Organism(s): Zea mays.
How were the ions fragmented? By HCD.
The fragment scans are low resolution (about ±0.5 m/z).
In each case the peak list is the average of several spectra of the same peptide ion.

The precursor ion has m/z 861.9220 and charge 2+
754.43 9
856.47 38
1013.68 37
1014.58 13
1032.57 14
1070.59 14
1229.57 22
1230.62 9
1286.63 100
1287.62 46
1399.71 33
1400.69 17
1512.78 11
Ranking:
1) IPLIGC[Carbamidomethyl]GGVSSGEDAYK | probable, 90%
Modified residues: carbamidomethylation on C6
Matched intensity: 80%
Bond coverage: 5 of 16
Order taken from the database: I1-P2, C6-V9, S10-K17
Peak identities: 856.47 = y8, 1070.59 = a12, 1229.57 = y12, 1230.62 = y12 iso1, 1286.63 = y13, 1287.62 = y13 iso1, 1399.71 = y14, 1400.69 = y14 iso1, 1512.78 = y15